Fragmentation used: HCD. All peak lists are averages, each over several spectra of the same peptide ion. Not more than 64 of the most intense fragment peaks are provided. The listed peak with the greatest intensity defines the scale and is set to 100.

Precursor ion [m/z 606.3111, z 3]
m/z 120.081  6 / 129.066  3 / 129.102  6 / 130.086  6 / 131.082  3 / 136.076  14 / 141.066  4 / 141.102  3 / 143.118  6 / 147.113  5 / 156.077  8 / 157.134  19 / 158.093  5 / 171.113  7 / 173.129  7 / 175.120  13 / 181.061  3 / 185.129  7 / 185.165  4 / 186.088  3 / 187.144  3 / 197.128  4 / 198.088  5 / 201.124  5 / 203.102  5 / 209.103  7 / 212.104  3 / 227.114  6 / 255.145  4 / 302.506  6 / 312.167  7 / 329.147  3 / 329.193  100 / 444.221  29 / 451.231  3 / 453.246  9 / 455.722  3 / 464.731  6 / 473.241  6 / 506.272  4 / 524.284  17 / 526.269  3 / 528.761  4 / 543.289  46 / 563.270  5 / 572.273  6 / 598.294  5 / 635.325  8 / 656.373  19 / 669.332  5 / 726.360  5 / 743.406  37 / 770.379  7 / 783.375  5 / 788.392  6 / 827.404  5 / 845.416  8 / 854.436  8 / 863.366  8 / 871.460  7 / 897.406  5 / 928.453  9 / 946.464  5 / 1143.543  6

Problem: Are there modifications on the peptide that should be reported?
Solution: No reportable modification.

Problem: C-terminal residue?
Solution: R = arginine.

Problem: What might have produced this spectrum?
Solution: TTIHAYTGTQSLVDGPR
Estimated confidence: high, 99%
Next best: none

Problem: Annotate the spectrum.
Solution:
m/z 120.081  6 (none) / 129.066  3 (none) / 129.102  6 (none) / 130.086  6 (none) / 131.082  3 (none) / 136.076  14 (imm(Y)) / 141.066  4 (none) / 141.102  3 (none) / 143.118  6 (none) / 147.113  5 (none) / 156.077  8 (none) / 157.134  19 (none) / 158.093  5 (y(1)-NH3) / 171.113  7 (none) / 173.129  7 (int SL-CO) / 175.120  13 (y(1)) / 181.061  3 (none) / 185.129  7 (none) / 185.165  4 (none) / 186.088  3 (none) / 187.144  3 (none) / 197.128  4 (none) / 198.088  5 (none) / 201.124  5 (int SL) / 203.102  5 (b(2)) / 209.103  7 (int HA) / 212.104  3 (none) / 227.114  6 (none) / 255.145  4 (y(2)-NH3) / 302.506  6 (none) / 312.167  7 (y(3)-NH3) / 329.147  3 (none) / 329.193  100 (y(3)) / 444.221  29 (y(4)) / 451.231  3 (none) / 453.246  9 (b(4)) / 455.722  3 (none) / 464.731  6 (b(9)-H2O²⁺) / 473.241  6 (none) / 506.272  4 (b(5)-H2O) / 524.284  17 (b(5)) / 526.269  3 (none) / 528.761  4 (b(10)-H2O²⁺) / 543.289  46 (y(5)) / 563.270  5 (none) / 572.273  6 (b(11)-H2O²⁺) / 598.294  5 (none) / 635.325  8 (none) / 656.373  19 (y(6)) / 669.332  5 (b(6)-H2O) / 726.360  5 (none) / 743.406  37 (y(7)) / 770.379  7 (b(7)-H2O) / 783.375  5 (none) / 788.392  6 (b(7)) / 827.404  5 (b(8)-H2O) / 845.416  8 (b(8)) / 854.436  8 (y(8)-NH3) / 863.366  8 (none) / 871.460  7 (y(8)) / 897.406  5 (none) / 928.453  9 (b(9)-H2O) / 946.464  5 (b(9)) / 1143.543  6 (b(11)-H2O)

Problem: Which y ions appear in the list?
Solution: y1, y3, y4, y5, y6, y7 and y8.